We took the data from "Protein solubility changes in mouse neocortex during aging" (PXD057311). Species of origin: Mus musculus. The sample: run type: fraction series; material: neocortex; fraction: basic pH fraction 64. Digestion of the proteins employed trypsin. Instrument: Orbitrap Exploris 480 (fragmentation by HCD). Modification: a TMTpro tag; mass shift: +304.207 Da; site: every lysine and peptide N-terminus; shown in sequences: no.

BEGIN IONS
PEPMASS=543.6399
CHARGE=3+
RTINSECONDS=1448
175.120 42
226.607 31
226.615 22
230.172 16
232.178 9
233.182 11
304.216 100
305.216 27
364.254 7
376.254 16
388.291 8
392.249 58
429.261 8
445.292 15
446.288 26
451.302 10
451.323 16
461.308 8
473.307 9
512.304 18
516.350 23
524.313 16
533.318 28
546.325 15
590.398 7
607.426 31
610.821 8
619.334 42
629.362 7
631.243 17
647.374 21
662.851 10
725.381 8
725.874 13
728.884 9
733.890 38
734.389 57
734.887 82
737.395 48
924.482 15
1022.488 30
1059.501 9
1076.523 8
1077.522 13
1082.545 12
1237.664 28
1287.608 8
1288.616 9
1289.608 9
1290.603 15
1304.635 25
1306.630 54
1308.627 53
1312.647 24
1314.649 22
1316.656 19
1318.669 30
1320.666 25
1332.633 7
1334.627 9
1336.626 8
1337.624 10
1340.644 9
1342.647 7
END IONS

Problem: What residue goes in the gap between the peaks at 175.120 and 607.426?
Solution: A difference of 432.306 is observed; it matches lysine (K) with a TMTpro tag, residue mass 432.302.

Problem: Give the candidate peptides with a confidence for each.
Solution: SPGTMEDKR (0.99)

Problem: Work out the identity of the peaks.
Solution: 175.120 (y1) | 607.426 (y2) | 304.216 (y2^2+) | 1237.664 (y8) | 619.334 (y8^2+) | 392.249 (b1) | 546.325 (b3) | 647.374 (b4) | 1022.488 (b7) | 590.398 (y2-NH3) | 610.821 (y8-NH3^2+) | 629.362 (b4-H2O) | 364.254 (a1) | 461.308 (a2) | 631.243 (internal PGTMED) | 305.216 (tag ion)